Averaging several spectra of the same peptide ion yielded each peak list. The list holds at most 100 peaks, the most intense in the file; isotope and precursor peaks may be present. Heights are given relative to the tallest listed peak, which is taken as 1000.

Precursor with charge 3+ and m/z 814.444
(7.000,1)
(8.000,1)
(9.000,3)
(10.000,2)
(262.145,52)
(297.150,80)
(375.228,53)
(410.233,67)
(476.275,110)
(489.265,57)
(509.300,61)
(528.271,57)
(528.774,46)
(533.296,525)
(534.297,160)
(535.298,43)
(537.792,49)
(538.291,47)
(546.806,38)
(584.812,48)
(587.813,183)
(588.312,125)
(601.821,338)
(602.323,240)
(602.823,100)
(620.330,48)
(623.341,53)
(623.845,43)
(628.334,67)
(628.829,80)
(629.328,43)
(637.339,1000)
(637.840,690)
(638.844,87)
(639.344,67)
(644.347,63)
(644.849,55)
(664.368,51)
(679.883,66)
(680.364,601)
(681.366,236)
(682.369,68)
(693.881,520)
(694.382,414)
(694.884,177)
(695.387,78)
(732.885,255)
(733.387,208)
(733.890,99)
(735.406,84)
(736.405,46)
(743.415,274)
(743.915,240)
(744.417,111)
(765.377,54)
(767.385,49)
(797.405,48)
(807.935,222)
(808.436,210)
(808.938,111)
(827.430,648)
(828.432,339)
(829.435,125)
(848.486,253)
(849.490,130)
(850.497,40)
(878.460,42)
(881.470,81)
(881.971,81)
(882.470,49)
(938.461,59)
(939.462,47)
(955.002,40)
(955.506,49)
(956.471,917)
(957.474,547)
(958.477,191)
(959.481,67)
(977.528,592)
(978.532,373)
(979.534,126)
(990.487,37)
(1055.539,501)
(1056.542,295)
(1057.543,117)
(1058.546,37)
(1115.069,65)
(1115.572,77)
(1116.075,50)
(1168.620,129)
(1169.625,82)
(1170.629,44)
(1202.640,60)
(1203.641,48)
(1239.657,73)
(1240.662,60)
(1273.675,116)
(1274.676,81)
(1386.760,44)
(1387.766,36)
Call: VIVNTHAIEPQALVEFFGTLSR
Match confidence: secure
Alternative assignments: none found
Modified residues: none | Chemical formula: C112H177N29O32 | Explained intensity: 94%
Fragment matches: 262.145 y2, 375.228 y3, 476.275 y4, 533.296 y5, 680.364 y6, 827.430 y7, 956.471 y8, 1055.539 y9, 528.271 y9 2+, 1168.620 y10, 584.812 y10 2+, 1239.657 y11, 620.330 y11 2+, 732.885 y13 2+, 797.405 y14 2+, 1115.069 y20 2+, 664.368 b6, 735.406 b7, 848.486 b8, 977.528 b9, 489.265 b9 2+, 537.792 b10 2+, 1202.640 b11, 601.821 b11 2+, 1273.675 b12, 637.339 b12 2+, 1386.760 b13, 693.881 b13 2+, 743.415 b14 2+, 807.935 b15 2+, 881.470 b16 2+, 955.002 b17 2+, 938.461 y8-H2O, 509.300 b5-H2O, 628.334 b12-H2O 2+, 628.829 b12-NH3 2+, 297.150 internal PQA, 410.233 internal PQAL, 528.774 y9 2+ isotope, 534.297 y5 isotope, 535.298 y5 2nd isotope, 538.291 b10 2+ isotope, 602.323 b11 2+ isotope, 602.823 b11 2+ 2nd isotope, 629.328 b12-NH3 2+ isotope, 637.840 b12 2+ isotope, 681.366 y6 isotope, 682.369 y6 2nd isotope, 694.382 b13 2+ isotope, 694.884 b13 2+ 2nd isotope, 695.387 b13 2+ 3rd isotope, 733.387 y13 2+ isotope, 733.890 y13 2+ 2nd isotope, 736.405 b7 isotope, 743.915 b14 2+ isotope, 744.417 b14 2+ 2nd isotope, 808.436 b15 2+ isotope, 808.938 b15 2+ 2nd isotope, 828.432 y7 isotope, 829.435 y7 2nd isotope, 849.490 b8 isotope, 850.497 b8 2nd isotope, 881.971 b16 2+ isotope, 882.470 b16 2+ 2nd isotope, 939.462 y8-H2O isotope, 955.506 b17 2+ isotope, 957.474 y8 isotope, 958.477 y8 2nd isotope, 959.481 y8 3rd isotope, 978.532 b9 isotope, 979.534 b9 2nd isotope, 1056.542 y9 isotope, 1057.543 y9 2nd isotope, 1058.546 y9 3rd isotope, 1115.572 y20 2+ isotope, 1116.075 y20 2+ 2nd isotope, 1169.625 y10 isotope, 1170.629 y10 2nd isotope, 1203.641 b11 isotope, 1240.662 y11 isotope, 1274.676 b12 isotope, 1387.766 b13 isotope

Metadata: Organism of origin: Zea mays. Fragmentation = CID.